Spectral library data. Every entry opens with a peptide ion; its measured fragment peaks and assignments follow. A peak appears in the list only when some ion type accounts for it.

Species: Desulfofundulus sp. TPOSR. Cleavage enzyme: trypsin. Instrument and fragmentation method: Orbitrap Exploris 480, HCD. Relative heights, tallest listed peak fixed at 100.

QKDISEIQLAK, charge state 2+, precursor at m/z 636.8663
101.072 8 a1
129.103 56 y1-H2O
130.087 5 y1-NH3
147.114 18 y1
218.151 18 y2
239.151 20 b2-H2O
240.135 24 b2-NH3
331.238 11 y3
355.164 24 b3-NH3
372.188 6 b3
442.274 8 y4-NH3
459.295 12 y4
468.249 13 b4-NH3
572.382 10 y5
572.837 11 y10 2+
627.858 99 precursor-H2O 2+
628.357 100 precursor-NH3 2+
684.333 4 b6-NH3
701.426 11 y6
788.455 51 y7
797.410 5 b7-NH3
901.534 17 y8
924.480 6 b8-H2O
925.482 9 b8-NH3
1016.568 53 y9
1037.565 5 b9-H2O
1108.600 5 b10-H2O
Certainty: 0.99

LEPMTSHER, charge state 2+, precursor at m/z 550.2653
102.055 5 imm. E
110.072 12 imm. H
175.121 12 y1
201.106 16 internal PM-CO
215.140 32 a2
229.102 9 internal PM
243.135 13 b2
304.162 5 y2
315.155 3 y5 2+
330.149 3 internal PMT
380.675 3 y6 2+
420.196 16 y7-H2O 2+
429.202 100 y7 2+
441.222 4 y3
484.719 17 y8-H2O 2+
528.253 12 y4
629.302 42 y5
760.343 26 y6
857.396 68 y7
Certainty: 0.99